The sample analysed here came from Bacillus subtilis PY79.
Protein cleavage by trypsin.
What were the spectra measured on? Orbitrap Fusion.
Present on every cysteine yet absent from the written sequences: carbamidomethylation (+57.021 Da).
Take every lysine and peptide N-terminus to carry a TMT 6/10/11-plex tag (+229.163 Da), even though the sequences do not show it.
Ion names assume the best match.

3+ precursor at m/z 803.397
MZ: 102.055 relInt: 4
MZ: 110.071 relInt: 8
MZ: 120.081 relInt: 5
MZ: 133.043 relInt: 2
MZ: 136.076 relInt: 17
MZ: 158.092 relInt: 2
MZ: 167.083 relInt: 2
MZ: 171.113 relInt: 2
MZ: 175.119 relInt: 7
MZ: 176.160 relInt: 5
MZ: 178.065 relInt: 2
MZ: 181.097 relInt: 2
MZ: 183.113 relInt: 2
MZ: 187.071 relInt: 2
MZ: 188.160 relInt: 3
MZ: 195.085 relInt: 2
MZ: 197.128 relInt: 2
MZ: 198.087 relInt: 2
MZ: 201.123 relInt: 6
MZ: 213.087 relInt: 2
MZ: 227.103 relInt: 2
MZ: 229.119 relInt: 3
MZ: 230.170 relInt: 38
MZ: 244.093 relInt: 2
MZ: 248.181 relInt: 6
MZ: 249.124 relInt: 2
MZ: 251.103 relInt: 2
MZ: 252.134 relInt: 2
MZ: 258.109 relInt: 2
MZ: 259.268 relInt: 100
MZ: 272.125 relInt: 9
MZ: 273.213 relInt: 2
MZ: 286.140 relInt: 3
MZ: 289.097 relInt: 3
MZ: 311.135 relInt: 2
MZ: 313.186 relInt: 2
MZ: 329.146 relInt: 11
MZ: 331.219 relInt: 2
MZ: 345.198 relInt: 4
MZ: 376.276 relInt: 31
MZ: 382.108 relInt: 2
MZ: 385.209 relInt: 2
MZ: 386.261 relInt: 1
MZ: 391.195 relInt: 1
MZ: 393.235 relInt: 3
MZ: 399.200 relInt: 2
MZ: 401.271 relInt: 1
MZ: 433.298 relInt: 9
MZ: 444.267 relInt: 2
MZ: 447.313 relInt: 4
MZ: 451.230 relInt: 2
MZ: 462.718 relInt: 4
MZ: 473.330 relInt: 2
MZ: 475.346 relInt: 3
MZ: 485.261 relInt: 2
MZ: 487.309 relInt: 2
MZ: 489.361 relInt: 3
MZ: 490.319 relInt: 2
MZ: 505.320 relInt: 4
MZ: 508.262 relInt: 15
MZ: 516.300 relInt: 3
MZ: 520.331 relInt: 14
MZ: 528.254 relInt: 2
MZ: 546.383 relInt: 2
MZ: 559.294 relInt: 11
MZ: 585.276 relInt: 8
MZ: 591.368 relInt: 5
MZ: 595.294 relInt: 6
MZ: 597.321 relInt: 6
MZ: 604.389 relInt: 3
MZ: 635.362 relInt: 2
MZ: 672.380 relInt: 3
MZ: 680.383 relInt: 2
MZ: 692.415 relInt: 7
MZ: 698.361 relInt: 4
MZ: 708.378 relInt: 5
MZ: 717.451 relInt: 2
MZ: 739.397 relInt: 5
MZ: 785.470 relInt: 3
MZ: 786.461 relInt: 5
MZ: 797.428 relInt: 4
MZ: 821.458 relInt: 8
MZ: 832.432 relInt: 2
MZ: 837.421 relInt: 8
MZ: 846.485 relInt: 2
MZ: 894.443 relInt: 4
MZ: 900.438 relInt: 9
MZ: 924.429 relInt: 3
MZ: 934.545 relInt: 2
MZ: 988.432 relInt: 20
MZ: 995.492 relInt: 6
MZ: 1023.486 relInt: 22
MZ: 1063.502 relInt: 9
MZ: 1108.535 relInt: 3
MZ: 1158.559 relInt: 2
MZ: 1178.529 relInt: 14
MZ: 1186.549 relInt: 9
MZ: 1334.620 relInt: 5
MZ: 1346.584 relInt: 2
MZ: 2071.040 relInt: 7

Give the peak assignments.
376.28 = y1, 433.30 = y2, 520.33 = y3, 591.37 = y4, 692.42 = y5, 821.46 = y6, 934.55 = y7, 393.24 = b1, 508.26 = b2, 595.29 = b3, 708.38 = b4, 837.42 = b5, 894.44 = b6, 1023.49 = b7, 1186.55 = b8, 1346.58 = b9, 680.38 = a4, 995.49 = a7, 1158.56 = a8, 102.06 = immonium E, 133.04 = immonium C(cam), 136.08 = immonium Y, 230.17 = cleaved tag

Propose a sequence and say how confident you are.
YN[Deamidated]SIEGEYCQIETASGK [0.99]

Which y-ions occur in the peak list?
y1, y2, y3, y4, y5, y6 and y7.